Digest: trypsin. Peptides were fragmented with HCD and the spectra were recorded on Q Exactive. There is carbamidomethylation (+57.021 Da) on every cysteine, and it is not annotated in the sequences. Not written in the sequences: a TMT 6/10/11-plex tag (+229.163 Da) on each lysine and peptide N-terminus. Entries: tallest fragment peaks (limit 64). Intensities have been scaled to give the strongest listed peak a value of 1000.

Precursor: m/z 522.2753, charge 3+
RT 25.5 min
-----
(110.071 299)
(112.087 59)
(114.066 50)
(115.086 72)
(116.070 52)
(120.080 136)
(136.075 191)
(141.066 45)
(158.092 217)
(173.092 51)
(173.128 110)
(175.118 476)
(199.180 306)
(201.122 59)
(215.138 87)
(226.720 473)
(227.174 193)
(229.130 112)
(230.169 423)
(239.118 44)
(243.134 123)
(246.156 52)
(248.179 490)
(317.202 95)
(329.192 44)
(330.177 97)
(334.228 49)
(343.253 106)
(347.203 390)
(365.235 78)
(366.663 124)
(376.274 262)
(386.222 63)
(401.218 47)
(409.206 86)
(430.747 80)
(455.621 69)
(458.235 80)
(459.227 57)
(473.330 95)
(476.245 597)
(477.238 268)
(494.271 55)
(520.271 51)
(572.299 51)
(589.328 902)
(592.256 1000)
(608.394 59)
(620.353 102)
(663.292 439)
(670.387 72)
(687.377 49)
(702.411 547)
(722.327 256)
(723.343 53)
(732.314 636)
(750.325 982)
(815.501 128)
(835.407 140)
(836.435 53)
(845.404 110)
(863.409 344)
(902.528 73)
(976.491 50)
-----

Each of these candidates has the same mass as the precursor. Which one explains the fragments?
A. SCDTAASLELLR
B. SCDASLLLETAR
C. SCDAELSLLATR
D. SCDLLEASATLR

The answer is SCDASLLLETAR, option B. Count the b and y ions that match: 5 for A, 14 for B, 7 for C and 5 for D.

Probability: 99%
Assignments: 592.256 b3+, 750.325 b5+, 589.328 y5+, 732.314 b5-H2O+, 476.245 y4+, 702.411 y6+, 175.118 y1+, 663.292 b4+, 230.169 cleaved tag, 347.203 y3+, 863.409 b6+, 199.180 internal LL-CO, 722.327 a5+, 158.092 y1-NH3+, 227.174 internal LL, 835.407 a6+, 815.501 y7+, 243.134 internal LE, 229.130 y2-NH3+, 845.404 b6-H2O+, 173.128 internal SL-CO, 330.177 y3-NH3+, 317.202 b1+, 215.138 internal LE-CO, 458.235 y4-H2O+, 902.528 y8+, 112.087 imm(R-NH3), 201.122 internal SL, 459.227 b2-H2O+, 246.156 y2+, 572.299 y5-NH3+, 173.092 internal TA, 976.491 b7+, 329.192 y3-H2O+